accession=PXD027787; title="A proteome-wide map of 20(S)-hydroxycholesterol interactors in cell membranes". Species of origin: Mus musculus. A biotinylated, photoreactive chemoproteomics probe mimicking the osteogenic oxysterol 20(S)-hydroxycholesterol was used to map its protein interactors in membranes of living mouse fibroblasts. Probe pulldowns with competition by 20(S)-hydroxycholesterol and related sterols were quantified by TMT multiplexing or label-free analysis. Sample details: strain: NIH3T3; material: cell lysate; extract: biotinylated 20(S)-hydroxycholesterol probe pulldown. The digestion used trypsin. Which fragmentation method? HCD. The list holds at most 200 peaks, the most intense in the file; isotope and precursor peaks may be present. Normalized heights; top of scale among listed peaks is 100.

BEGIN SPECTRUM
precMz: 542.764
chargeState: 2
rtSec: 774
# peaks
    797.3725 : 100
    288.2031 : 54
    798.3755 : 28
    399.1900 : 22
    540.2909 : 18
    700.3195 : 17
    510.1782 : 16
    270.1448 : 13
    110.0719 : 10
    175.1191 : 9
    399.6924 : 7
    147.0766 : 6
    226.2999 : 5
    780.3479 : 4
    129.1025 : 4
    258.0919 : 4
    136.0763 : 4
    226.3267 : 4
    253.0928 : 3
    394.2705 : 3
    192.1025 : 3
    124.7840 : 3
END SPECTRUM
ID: SSIPC[+57.0215]HDIR, probability 99%
Modified residues: carbamidomethylation on C5
Chemical formula: C44H73N15O15S
Calculated monoisotopic mass: 1083.5131 Da
Explained intensity: 92%
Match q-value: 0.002
Protein match: Sphingosine-1-phosphate phosphatase 1 (Sgpp1, Q9JI99)
Residues: 384-392
Neutral mass: 1083.513 Da
Termini: one end was not made by the enzyme
Assignments:
* 110.07 = imm H
* 147.08 = a2+
* 175.12 = y1+
* 253.09 = int HD
* 258.09 = int PC[+57.0215]
* 270.14 = b3-H2O+
* 288.20 = y2+
* 399.19 = y6++
* 399.69 = y6++ isotope
* 510.18 = int PC[+57.0215]HD
* 540.29 = y4+
* 700.32 = y5+
* 780.35 = y6-NH3+
* 797.37 = y6+
* 798.38 = y6+ isotope